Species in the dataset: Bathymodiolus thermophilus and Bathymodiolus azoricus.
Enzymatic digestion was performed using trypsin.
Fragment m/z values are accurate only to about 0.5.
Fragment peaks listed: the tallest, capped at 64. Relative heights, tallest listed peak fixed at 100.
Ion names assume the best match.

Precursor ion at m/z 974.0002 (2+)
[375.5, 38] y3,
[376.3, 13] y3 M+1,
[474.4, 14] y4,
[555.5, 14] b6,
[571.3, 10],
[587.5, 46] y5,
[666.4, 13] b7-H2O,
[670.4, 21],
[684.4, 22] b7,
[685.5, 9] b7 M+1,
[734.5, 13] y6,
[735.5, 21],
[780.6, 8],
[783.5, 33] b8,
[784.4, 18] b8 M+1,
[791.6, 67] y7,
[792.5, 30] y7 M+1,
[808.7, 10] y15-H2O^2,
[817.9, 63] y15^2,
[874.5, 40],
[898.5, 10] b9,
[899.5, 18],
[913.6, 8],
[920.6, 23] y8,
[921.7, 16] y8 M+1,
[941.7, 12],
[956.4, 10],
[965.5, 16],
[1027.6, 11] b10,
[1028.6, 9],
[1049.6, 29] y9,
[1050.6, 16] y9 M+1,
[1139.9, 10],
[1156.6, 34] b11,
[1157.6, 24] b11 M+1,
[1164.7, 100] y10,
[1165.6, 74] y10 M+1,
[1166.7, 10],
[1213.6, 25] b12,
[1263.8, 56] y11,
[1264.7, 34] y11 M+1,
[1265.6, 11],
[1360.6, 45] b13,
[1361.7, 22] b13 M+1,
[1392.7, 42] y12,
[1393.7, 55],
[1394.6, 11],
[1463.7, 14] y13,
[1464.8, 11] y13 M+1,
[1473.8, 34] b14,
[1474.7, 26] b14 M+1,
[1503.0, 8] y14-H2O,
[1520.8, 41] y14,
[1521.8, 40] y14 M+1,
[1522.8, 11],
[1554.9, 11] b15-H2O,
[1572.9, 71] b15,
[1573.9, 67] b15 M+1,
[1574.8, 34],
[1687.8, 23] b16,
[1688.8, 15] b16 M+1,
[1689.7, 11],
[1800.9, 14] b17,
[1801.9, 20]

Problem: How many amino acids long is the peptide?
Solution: It contains 18 residues.

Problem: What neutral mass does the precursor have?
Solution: First m/z − 1.00728, then × 2: 1945.986 Da.

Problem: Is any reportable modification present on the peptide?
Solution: No.

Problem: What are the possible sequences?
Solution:
1. AEILGAEVDEEGFLVDLK	99%